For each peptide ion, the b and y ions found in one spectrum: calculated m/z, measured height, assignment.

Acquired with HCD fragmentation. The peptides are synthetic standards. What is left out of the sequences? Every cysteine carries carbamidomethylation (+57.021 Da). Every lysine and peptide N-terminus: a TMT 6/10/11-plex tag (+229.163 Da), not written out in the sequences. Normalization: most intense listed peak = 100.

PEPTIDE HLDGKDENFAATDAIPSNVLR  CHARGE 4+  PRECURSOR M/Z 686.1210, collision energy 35
175.119(8) = y1;
288.203(3) = y2;
298.174(2) = b3^2+;
343.203(12) = y6^2+;
367.229(6) = b1;
375.554(6) = b6^3+;
387.271(2) = y3;
418.568(4) = b7^3+;
456.582(21) = b8^3+;
480.313(2) = b2;
501.314(4) = y4;
505.313(2) = b5^2+;
505.605(18) = b9^3+;
529.284(9) = b10^3+;
552.963(2) = b11^3+;
562.827(10) = b6^2+;
586.646(1) = b12^3+;
588.346(9) = y5;
595.340(9) = b3;
624.988(2) = b13^3+;
627.348(7) = b7^2+;
684.370(29) = b8^2+;
685.399(100) = y6;
757.904(17) = b9^2+;
793.422(20) = b10^2+;
798.483(5) = y7;
828.941(11) = b11^2+;
869.520(6) = y8;
879.465(2) = b12^2+;
936.978(32) = b13^2+;
972.497(11) = b14^2+;
984.547(4) = y9;
1085.595(3) = y10;
1156.632(2) = y11

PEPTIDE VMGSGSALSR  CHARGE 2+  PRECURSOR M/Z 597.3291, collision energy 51
175.119(100) = y1;
262.151(16) = y2;
329.239(66) = b1;
375.235(6) = y3;
446.272(5) = y4;
460.279(27) = b2;
517.301(24) = b3;
533.304(3) = y5;
590.326(4) = y6;
604.333(24) = b4;
661.354(44) = b5;
677.358(3) = y7;
734.379(7) = y8;
748.386(42) = b6;
819.423(7) = b7;
865.420(8) = y9

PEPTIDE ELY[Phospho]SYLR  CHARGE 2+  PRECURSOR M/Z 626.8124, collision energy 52
175.119(100) = y1;
288.203(15) = y2;
359.213(100) = b1;
451.266(4) = y3;
472.297(73) = b2;
538.298(5) = y4;
715.327(22) = b3;
802.359(6) = b4;
894.412(2) = y6

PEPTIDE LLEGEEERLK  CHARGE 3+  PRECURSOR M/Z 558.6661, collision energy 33
323.234(27) = y3^2+;
343.254(16) = b1;
376.276(40) = y1;
387.755(100) = y4^2+;
452.277(32) = y5^2+;
456.338(11) = b2;
489.360(28) = y2;
545.309(47) = y7^2+;
585.381(26) = b3;
593.319(18) = b8^2+;
609.830(9) = y8^2+;
642.402(9) = b4;
649.861(3) = b9^2+;
666.372(24) = y9^2+;
771.445(25) = b5;
900.488(29) = b6;
1029.530(6) = b7

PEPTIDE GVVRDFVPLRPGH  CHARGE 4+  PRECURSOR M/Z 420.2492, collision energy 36
155.579(2) = y3^2+;
156.077(42) = y1;
213.098(10) = y2;
287.192(8) = b1;
310.151(22) = y3;
321.218(9) = b4^2+;
338.698(23) = y6^2+;
378.732(100) = b5^2+;
386.260(24) = b2;
388.232(1) = y7^2+;
452.266(40) = b6^2+;
456.949(12) = b10^3+;
466.252(7) = y4;
485.328(6) = b3;
489.300(3) = b11^3+;
501.800(30) = b7^2+;
508.307(15) = b12^3+;
550.327(3) = b8^2+;
579.336(8) = y5;
606.869(5) = b9^2+;
676.389(25) = y6

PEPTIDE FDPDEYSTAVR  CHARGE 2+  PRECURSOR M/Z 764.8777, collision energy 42
175.119(63) = y1;
274.187(7) = y2;
345.224(8) = y3;
377.239(25) = b1;
446.272(6) = y4;
492.266(100) = b2;
533.304(6) = y5;
589.318(3) = b3;
696.367(16) = y6;
704.345(33) = b4;
825.410(38) = y7;
833.388(36) = b5;
940.437(3) = y8;
996.451(5) = b6;
1037.490(62) = y9;
1083.483(3) = b7;
1152.517(2) = y10;
1184.531(1) = b8

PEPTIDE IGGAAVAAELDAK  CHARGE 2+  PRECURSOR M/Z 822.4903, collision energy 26
343.254(40) = b1;
376.276(52) = y1;
400.276(17) = b2;
447.313(100) = y2;
457.297(9) = b3;
528.334(18) = b4;
562.340(15) = y3;
599.371(22) = b5;
675.424(18) = y4;
698.440(35) = b6;
769.477(26) = b7;
804.466(27) = y5;
840.514(11) = b8;
875.504(28) = y6;
946.541(32) = y7;
969.557(15) = b9;
1045.609(16) = y8;
1082.641(7) = b10;
1116.646(10) = y9;
1197.668(47) = b11;
1244.705(7) = y11;
1301.726(17) = y12

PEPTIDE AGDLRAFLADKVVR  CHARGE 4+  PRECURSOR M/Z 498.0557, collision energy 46
120.081(20) = F immonium;
175.119(49) = y1;
274.187(4) = y2;
301.207(10) = b1;
358.229(12) = b2;
365.760(22) = y4^2+;
371.724(5) = b5^2+;
373.256(3) = y3;
407.243(2) = b6^2+;
423.274(3) = y5^2+;
458.793(8) = y6^2+;
473.256(100) = b3;
480.777(5) = b7^2+;
506.322(24) = y11^3+;
515.335(8) = y7^2+;
537.319(4) = b8^2+;
539.656(4) = b11^3+;
563.672(4) = y13^3+;
572.678(1) = b12^3+;
586.340(6) = b4;
588.869(7) = y8^2+;
624.387(10) = y9^2+;
630.351(15) = b10^2+;
916.578(2) = y6;
1029.662(1) = y7

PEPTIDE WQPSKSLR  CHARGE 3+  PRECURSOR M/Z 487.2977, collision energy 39
175.119(100) = y1;
288.203(6) = y2;
366.750(2) = y4^2+;
375.235(4) = y3;
416.250(32) = b1;
458.793(24) = y6^2+;
522.822(15) = y7^2+;
543.329(19) = b5^2+;
544.308(37) = b2;
586.845(22) = b6^2+;
643.387(18) = b7^2+;
916.578(15) = y6

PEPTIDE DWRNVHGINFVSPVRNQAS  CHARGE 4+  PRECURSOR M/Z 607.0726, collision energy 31
106.050(5) = y1;
177.087(3) = y2;
344.192(1) = b3^2+;
345.197(20) = b1;
365.528(4) = b7^3+;
386.209(14) = y7^2+;
403.223(5) = b8^3+;
429.725(4) = y8^2+;
441.237(44) = b9^3+;
490.260(26) = b10^3+;
519.278(8) = b6^2+;
523.283(1) = b11^3+;
547.788(13) = b7^2+;
552.293(10) = b12^3+;
575.290(3) = y5;
604.330(17) = b8^2+;
661.352(100) = b9^2+;
666.357(4) = y12^2+;
674.358(5) = y6;
707.715(2) = b16^3+;
734.886(79) = b10^2+;
750.401(15) = b17^3+;
771.411(49) = y7;
774.080(4) = b18^3+;
784.420(15) = b11^2+;
827.936(6) = b12^2+;
858.443(58) = y8;
957.511(5) = y9

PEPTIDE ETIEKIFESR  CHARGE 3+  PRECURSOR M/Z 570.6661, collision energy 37
175.119(21) = y1;
262.151(84) = y2;
359.213(14) = b1;
391.194(3) = y3;
460.260(12) = b2;
504.806(12) = y6^2+;
530.326(47) = b5^2+;
538.262(7) = y4;
569.327(6) = y7^2+;
586.868(43) = b6^2+;
625.869(7) = y8^2+;
651.346(7) = y5;
660.402(38) = b7^2+;
676.393(25) = y9^2+;
702.387(12) = b4;
724.924(100) = b8^2+;
768.440(28) = b9^2+;
1008.604(1) = y6;
1137.646(2) = y7;
1351.778(1) = y9

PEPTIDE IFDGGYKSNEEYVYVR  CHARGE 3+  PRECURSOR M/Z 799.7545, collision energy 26
175.119(33) = y1;
343.254(32) = b1;
437.251(5) = y3;
490.323(4) = b2;
605.350(63) = b3;
620.361(13) = b7^2+;
662.371(7) = b4;
699.382(13) = y5;
720.898(6) = b9^2+;
758.404(5) = y10^2+;
785.419(24) = b10^2+;
828.425(6) = y6;
849.941(28) = b11^2+;
882.456(5) = b6;
896.957(100) = y13^2+;
931.472(23) = b12^2+;
954.470(10) = y14^2+;
981.006(23) = b13^2+;
1028.005(35) = y15^2+;
1062.538(23) = b14^2+;
1112.072(21) = b15^2+;
1158.543(7) = y9;
1440.789(5) = b9

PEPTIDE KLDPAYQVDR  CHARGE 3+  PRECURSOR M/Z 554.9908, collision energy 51
175.119(98) = y1;
290.146(8) = y2;
294.218(19) = b1^2+;
350.760(8) = b2^2+;
389.214(6) = y3;
408.273(100) = b3^2+;
456.800(16) = b4^2+;
482.230(2) = y8^2+;
492.318(13) = b5^2+;
517.273(5) = y4;
587.428(9) = b1;
680.336(6) = y5;
687.413(1) = b8^2+;
700.512(1) = b2;
751.373(5) = y6;
815.539(7) = b3;
848.426(40) = y7;
983.629(1) = b5